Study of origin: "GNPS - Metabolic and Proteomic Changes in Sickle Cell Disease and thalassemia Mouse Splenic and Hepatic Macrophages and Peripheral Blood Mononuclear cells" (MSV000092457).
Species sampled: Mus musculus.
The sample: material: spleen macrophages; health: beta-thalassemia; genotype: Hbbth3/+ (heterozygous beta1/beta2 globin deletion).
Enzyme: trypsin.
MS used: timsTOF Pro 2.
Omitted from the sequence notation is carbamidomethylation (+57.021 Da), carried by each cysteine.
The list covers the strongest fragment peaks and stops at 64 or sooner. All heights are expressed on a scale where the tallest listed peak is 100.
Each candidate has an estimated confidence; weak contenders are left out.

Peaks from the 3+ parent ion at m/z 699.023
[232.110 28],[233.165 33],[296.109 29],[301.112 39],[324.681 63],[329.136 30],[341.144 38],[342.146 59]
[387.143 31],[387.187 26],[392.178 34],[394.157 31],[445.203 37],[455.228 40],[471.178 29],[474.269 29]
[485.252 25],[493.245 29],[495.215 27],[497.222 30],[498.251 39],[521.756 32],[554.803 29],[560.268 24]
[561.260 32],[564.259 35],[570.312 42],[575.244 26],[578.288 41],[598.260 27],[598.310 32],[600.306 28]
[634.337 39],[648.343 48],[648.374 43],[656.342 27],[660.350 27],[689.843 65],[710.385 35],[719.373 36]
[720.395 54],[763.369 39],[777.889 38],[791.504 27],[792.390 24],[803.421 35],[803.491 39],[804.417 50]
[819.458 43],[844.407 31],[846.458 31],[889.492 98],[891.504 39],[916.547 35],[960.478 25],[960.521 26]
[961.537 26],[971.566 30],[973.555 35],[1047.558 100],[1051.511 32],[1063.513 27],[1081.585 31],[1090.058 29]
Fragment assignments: 648.343 = y5; 324.681 = y5++; 719.373 = y6; 889.492 = y8; 960.521 = y9; 1047.558 = y10; 564.259 = b5; 763.369 = b7; 445.203 = b4-H2O; 392.178 = internal VYE; 394.157 = internal YET
Best match: AVYETQAWVSAAVACTVLR
Conf.: 0.90
Not ruled out: n/a
Molecular formula: C93H147N25O28S; Matched intensity: 23%; Cleavages seen: 7 of 18; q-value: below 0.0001; Source protein: Protein 4.2 (Epb42, P49222); Protein positions: 262-280; Species: Mus musculus; Neutral mass: 2094.047 Da